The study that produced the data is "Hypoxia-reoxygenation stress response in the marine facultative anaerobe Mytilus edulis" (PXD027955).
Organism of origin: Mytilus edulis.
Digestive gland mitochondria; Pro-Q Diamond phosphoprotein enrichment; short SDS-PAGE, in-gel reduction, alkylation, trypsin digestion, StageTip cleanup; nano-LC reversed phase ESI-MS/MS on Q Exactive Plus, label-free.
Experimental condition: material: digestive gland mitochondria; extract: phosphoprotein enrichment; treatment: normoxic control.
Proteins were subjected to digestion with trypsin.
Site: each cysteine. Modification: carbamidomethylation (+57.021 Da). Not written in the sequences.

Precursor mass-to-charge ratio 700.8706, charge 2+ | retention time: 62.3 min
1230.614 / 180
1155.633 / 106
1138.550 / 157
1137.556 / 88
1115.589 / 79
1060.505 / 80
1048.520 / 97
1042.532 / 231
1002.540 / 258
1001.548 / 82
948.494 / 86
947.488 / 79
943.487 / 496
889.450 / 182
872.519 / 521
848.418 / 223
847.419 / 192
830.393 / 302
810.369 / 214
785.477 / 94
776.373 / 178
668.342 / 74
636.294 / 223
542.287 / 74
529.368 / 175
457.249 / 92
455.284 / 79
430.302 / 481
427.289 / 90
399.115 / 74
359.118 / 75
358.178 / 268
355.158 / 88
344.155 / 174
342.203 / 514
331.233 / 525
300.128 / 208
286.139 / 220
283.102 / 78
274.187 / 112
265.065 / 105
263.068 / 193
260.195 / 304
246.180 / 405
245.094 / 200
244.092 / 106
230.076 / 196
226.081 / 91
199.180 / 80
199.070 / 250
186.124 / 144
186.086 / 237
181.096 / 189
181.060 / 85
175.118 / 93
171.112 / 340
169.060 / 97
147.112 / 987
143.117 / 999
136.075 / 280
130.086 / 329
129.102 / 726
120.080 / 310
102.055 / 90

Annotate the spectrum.
102.055 imm. E, 129.102 y1-H2O, 130.086 y1-NH3, 143.117 a2, 147.112 y1, 171.112 b2, 260.195 y2, 286.139 b3, 331.233 y3, 344.155 int SQQ, 359.118 int DNE, 430.302 y4, 529.368 y5, 785.477 y7, 872.519 y8, 1001.548 y9, 1115.589 y10, 1230.614 y11

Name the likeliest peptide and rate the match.
GIDNESQQVVAIK (prob. 99%)

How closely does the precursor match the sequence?
Expected m/z 700.8726; deviation -2.9 ppm.